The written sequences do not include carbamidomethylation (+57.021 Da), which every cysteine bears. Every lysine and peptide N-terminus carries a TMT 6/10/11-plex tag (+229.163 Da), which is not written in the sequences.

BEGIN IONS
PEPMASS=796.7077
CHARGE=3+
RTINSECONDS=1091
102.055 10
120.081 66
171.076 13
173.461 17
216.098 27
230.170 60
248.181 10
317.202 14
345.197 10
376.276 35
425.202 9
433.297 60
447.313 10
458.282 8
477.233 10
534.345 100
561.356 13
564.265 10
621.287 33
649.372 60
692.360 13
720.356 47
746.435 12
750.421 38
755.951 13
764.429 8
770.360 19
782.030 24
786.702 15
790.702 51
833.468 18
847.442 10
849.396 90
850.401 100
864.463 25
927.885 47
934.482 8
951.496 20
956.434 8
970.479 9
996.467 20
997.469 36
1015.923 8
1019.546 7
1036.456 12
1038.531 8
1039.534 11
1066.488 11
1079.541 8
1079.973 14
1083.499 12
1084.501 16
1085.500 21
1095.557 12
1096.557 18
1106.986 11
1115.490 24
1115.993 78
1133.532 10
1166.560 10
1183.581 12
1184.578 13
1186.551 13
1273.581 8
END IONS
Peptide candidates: not identified
Precursor neutral mass: 2387.101 Da

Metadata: The biological material was derived from Homo sapiens. Recorded for this sample: material: sperm from semen; clinical group: normal. Protein cleavage by trypsin. These are HCD spectra acquired on Orbitrap Fusion.